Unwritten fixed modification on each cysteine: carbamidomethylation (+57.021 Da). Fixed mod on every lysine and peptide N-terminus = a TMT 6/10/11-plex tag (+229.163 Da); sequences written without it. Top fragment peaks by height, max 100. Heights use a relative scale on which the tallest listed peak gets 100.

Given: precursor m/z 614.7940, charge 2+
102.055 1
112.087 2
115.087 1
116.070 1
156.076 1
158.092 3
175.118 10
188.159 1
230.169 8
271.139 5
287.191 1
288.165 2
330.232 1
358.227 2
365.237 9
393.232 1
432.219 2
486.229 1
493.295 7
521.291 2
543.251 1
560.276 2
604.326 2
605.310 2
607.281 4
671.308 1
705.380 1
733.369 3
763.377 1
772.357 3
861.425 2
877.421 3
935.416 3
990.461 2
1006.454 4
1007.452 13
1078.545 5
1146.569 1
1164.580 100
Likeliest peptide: GAYM[Oxidation]EQER
Probability: 90%
Mass error: -1.8 ppm; Intensity explained: 22%; Bonds covered: 5 of 7; Species: Nematostella vectensis; Precursor neutral mass: 1227.573 Da
Peak identities:
175.118  y1
432.219  y3
287.191  b1
358.227  b2
521.291  b3
158.092  y1-NH3
543.251  y4-H2O
604.326  b4-CH4SO
733.369  b5-CH4SO
861.425  b6-CH4SO
330.232  a2
493.295  a3
102.055  imm. E
112.087  imm. R-NH3
230.169  whole tag

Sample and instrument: The sample comes from Nematostella vectensis. Conditions of this sample: material: decellularized mesoglea (extracellular matrix). Digestion: trypsin. MS/MS acquired on Q Exactive.